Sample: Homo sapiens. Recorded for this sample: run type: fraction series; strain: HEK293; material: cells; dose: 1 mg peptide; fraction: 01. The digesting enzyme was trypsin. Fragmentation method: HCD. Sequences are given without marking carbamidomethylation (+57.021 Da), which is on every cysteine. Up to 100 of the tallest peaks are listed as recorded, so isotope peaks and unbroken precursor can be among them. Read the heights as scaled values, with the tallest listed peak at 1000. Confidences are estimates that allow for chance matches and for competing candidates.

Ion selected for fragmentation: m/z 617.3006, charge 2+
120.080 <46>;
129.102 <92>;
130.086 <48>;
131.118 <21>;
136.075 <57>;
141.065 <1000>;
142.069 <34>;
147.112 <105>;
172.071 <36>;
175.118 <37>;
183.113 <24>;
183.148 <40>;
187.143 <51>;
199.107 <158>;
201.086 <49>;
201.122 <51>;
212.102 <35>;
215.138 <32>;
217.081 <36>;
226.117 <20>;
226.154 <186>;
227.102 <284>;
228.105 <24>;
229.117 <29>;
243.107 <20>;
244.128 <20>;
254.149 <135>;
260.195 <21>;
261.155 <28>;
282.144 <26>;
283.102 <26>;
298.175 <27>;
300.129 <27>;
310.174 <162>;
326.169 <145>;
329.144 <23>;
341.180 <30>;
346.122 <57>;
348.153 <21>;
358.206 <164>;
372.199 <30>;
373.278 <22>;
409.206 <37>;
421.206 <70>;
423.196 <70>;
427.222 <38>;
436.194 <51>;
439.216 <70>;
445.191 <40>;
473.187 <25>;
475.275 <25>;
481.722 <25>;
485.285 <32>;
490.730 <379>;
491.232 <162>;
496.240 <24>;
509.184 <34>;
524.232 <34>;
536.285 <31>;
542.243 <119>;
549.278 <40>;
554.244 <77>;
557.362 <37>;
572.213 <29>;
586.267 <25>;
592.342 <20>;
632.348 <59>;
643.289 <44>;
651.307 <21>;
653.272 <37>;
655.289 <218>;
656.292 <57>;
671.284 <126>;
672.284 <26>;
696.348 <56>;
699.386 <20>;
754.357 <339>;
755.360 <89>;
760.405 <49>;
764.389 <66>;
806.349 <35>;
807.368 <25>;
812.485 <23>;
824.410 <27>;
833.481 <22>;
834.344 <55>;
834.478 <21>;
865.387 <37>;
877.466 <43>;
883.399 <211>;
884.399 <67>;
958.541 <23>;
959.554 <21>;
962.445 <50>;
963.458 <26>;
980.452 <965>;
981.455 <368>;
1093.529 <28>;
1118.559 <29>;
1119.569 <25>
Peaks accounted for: y1 (147.11) | y2 (310.17) | y3 (439.22) | y4 (554.24) | y5 (655.29) | y6 (754.36) | y7 (883.40) | y8 (980.45) | y8^2 (490.73) | y9 (1093.53) | b1 (141.07) | b2 (254.15) | y1-18 (129.10) | y1-17 (130.09) | y3-18 (421.21) | y7-18 (865.39) | y8-18 (962.45) | y8-18^2 (481.72) | a2 (226.15) | int(VT-18) (183.11) | int(PE-28) (199.11) | int(VT) (201.12) | int(TD) (217.08) | int(PE) (227.10) | int(EV) (229.12) | int(PEV) (326.17) | int(TDE) (346.12) | int(EVTD) (445.19) | int(TDEY) (509.18) | int(PEVTD) (542.24) | int(PEVTDE) (671.28) | imm. Y (136.08) | b1 M+1 (142.07) | int(PE) M+1 (228.11) | y8^2 M+1 (491.23) | y5 M+1 (656.29) | int(PEVTDE) M+1 (672.28) | y6 M+1 (755.36) | y7 M+1 (884.40) | y8 M+1 (981.46)
ID: (+43.01)-PLPEVTDEYK (0.99)
Formula: C55H84N12O20
Monoisotopic mass: 1232.5925 Da
Matched intensity: 75%
Species: Homo sapiens
Residues whose order the peaks leave open: none